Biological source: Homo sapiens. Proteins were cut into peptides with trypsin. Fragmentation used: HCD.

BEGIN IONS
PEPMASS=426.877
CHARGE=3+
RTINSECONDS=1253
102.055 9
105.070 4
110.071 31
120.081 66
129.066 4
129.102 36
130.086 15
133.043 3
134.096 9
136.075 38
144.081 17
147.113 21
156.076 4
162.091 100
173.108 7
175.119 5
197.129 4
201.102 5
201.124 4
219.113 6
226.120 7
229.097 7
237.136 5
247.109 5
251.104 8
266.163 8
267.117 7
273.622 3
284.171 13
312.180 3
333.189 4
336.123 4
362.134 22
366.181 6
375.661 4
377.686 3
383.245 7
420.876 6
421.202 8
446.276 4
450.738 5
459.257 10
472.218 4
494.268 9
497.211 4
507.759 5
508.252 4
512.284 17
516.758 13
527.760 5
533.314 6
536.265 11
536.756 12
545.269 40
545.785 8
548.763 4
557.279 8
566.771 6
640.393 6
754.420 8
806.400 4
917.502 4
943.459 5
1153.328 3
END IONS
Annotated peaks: 147.113 [y1], 284.171 [y2], 512.284 [y4], 754.420 [y6], 516.758 [y8^2], 545.269 [y9^2], 247.109 [b2], 362.134 [b3], 129.102 [y1-H2O], 130.086 [y1-NH3], 266.163 [y2-H2O], 494.268 [y4-H2O], 312.180 [y5-NH3^2], 536.265 [y9-H2O^2], 536.756 [y9-NH3^2], 229.097 [b2-H2O], 375.661 [b6-NH3^2], 162.091 [a1], 219.113 [a2], 420.876 [precursor-H2O^3], 421.202 [precursor-NH3^3], 237.136 [internal VH], 102.055 [imm(E)], 110.071 [imm(H)], 120.081 [imm(F)], 136.075 [imm(Y)]
Best hit: (+42.01)-FGDYNKEVHK (0.99)
Modifications: acetylation on the N-terminus
Elemental formula: C58H83N15O18
Protein: Ezrin (EZR, P15311)
Taxon: Homo sapiens
Precursor neutral mass: 1277.609 Da